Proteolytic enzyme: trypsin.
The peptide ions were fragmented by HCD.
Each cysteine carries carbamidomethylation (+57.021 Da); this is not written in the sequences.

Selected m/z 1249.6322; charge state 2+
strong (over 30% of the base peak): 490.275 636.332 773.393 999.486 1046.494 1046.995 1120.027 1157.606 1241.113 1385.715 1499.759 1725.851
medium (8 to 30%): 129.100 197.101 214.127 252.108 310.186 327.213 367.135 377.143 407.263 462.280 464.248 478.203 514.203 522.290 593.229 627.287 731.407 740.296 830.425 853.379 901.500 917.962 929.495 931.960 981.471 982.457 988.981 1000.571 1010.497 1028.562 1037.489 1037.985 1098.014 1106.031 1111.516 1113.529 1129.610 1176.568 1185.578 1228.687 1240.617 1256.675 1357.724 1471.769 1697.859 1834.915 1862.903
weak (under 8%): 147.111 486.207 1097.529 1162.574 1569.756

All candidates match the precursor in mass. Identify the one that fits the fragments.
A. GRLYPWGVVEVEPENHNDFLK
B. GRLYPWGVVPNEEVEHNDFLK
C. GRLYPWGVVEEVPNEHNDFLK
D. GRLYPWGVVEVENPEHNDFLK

Option D.

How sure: 0.99
Labelled peaks: 147.11: y1 +K; 407.26: y3 +FL; 522.29: y4 +D; 636.33: y5 +N; 773.39: y6 +H; 999.49: y8 +PE; 1113.53: y9 +N; 1569.76: y13; 214.13: b2 +GR; 327.21: b3 +L; 490.28: b4 +Y; 830.43: b7 +PWG; 929.50: b8 +V; 1028.56: b9 +V; 1157.61: b10 +E; 1256.68: b11 +V; 1385.72: b12 +E; 1499.76: b13 +N; 1725.85: b15 +PE; 1862.90: b16 +H; 931.96: b16 2+; 988.98: b17 2+ +N; 1046.49: b18 2+ +D; 1120.03: b19 2+ +F; 1176.57: b20 2+ +L; 129.10: y1-H2O; 981.47: y8-H2O; 982.46: y8-NH3; 197.10: b2-NH3; 310.19: b3-NH3; 1037.49: b18-H2O 2+; 1037.99: b18-NH3 2+; 1111.52: b19-NH3 2+; 462.28: a4; 901.50: a8; 1000.57: a9; 1129.61: a10; 1228.69: a11; 1357.72: a12; 1471.77: a13; 1697.86: a15; 1834.92: a16; 1240.62: precursor-H2O 2+; 1241.11: precursor-NH3 2+; 252.11: int HN; 367.14: int HND; 377.14: int NDF; 478.20: int NPEH; 514.20: int HNDF; 593.23: int PEHND; 740.30: int PEHNDF; 1047.00: b18 2+ isotope